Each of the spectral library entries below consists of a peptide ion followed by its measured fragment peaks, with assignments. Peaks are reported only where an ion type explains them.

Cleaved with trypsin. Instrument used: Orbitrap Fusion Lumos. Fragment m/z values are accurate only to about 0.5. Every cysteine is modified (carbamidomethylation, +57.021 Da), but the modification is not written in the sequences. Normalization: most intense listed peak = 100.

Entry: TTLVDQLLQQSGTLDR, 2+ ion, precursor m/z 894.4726
* 298.4[22.7] b3-H2O
* 316.4[10.6] b3
* 415.4[5.7] b4
* 504.4[4.3] y4
* 512.4[4.2] b5-H2O
* 530.5[6.1] b5
* 561.5[12.5] y5
* 640.5[7.4] b6-H2O
* 648.5[26.7] y6
* 658.5[6.7] b6
* 753.6[7.7] b7-H2O
* 759.5[8.1] y7-NH3
* 771.6[13.2] b7
* 776.5[33.1] y7
* 866.6[6.6] b8-H2O
* 885.6[6.6] parent-H2O++
* 887.6[16.2] y8-NH3
* 904.6[60.5] y8
* 999.6[7.7] y9-H2O
* 1017.6[86.4] y9
* 1113.7[5.9] y10-NH3
* 1130.7[56.2] y10
* 1140.8[4.7] b10
* 1241.8[15.1] y11-NH3
* 1258.8[35.1] y11
* 1356.8[13.4] y12-NH3
* 1373.8[100.0] y12
* 1454.8[5.7] y13-H2O
* 1472.8[34.8] y13
* 1585.9[9.3] y14
Confidence in the match: probable